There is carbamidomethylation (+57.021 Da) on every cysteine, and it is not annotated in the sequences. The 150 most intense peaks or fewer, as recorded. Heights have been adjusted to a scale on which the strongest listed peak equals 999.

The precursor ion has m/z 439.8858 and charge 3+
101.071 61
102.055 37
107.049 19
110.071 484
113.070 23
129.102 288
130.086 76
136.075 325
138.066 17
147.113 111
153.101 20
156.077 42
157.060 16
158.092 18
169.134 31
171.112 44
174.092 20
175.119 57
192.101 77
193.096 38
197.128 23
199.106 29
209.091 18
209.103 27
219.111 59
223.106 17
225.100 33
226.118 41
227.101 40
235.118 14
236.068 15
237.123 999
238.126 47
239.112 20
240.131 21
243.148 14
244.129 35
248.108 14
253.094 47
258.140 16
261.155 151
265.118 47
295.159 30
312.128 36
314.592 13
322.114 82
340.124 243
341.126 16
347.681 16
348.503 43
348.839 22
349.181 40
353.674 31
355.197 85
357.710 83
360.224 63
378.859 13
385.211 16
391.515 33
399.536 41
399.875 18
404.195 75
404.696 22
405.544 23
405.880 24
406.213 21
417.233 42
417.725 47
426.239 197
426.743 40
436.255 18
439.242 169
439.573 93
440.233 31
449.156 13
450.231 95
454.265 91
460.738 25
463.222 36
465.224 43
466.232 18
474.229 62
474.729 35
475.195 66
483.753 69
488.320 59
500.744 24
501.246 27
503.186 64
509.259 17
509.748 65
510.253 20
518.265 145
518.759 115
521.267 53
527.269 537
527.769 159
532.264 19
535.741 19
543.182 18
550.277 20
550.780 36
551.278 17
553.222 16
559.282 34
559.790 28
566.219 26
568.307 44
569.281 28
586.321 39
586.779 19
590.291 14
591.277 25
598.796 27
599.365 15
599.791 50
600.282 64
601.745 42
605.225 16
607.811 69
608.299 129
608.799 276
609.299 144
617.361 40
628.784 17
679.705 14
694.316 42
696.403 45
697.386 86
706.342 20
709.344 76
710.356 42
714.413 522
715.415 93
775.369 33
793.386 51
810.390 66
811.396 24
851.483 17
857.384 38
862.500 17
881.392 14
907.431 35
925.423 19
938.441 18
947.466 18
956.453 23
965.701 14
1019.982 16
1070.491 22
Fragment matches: 102.055 = immonium E, 110.071 = immonium H, 129.102 = y1-H2O, 130.086 = y1-NH3, 136.075 = immonium Y, 147.113 = y1, 199.106 = internal-PE-CO, 209.091 = internal-PE-H2O, 225.100 = internal-DH-CO, 227.101 = internal-PE, 235.118 = internal-HP, 237.123 = a2, 238.126 = a2 13C, 244.129 = y2-NH3, 253.094 = internal-DH, 261.155 = y2, 265.118 = b2, 322.114 = internal-SDH-H2O, 340.124 = internal-SDH, 341.126 = internal-SDH 13C, 355.197 = internal-PEK, 357.710 = y6²⁺, 360.224 = y3, 417.233 = y7-H2O²⁺, 417.725 = y7-NH3²⁺, 426.239 = y7²⁺, 426.743 = y7²⁺ 13C, 454.265 = internal-PEKV, 483.753 = y8²⁺, 488.320 = y4, 503.186 = internal-YSDH, 518.265 = y9-H2O²⁺, 518.759 = y9-NH3²⁺, 527.269 = y9²⁺, 527.769 = y9²⁺ 13C, 568.307 = internal-PEKVN, 599.791 = y10-H2O²⁺, 600.282 = y10-NH3²⁺, 608.799 = y10²⁺, 609.299 = y10²⁺ 13C, 617.361 = y5, 696.403 = y6-H2O, 697.386 = y6-NH3, 714.413 = y6, 715.415 = y6 13C
Plausible peptides:
1. TYSDHPEKVNK	99%
Modifications: none
Monoisotopic mass: 1316.6361 Da
Precursor error: -0.4 ppm
Explained intensity: 64%
Source protein: Ceruloplasmin (CP, P00450)
Measured neutral mass: 1316.636 Da
Order not shown by the fragments: none

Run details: The biological source of the sample is Homo sapiens. Protease for the digest: trypsin. MS/MS fragmentation: HCD.